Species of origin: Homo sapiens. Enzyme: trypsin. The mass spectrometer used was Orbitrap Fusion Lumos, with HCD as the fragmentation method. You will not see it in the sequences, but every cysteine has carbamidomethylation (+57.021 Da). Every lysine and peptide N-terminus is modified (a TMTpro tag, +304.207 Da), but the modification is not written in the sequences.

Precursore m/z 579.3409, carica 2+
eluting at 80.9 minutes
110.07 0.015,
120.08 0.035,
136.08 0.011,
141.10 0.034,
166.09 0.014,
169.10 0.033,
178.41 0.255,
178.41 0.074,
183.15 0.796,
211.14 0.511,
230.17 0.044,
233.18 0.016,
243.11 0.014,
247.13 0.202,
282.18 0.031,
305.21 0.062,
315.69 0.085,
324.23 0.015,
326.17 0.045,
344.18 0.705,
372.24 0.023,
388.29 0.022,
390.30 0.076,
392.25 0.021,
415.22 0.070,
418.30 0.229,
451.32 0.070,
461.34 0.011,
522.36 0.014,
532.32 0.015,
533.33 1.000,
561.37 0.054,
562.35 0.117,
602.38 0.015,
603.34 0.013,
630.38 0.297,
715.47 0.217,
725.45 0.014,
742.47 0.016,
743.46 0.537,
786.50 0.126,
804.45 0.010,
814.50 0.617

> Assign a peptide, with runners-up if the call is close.
1. IDPLAPLD, probability 0.99

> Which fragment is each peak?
{"141.10": "internal AP-28", "169.10": "internal AP", "183.15": "internal PL-28", "211.14": "internal PL", "247.13": "y2", "282.18": "internal PLA", "305.21": "whole tag", "326.17": "y3-18", "344.18": "y3", "390.30": "a1", "415.22": "y4", "418.30": "b1", "533.33": "b2", "602.38": "a3", "630.38": "b3", "715.47": "a4", "725.45": "b4-18", "743.46": "b4", "786.50": "a5", "814.50": "b5"}

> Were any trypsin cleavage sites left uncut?
None were missed.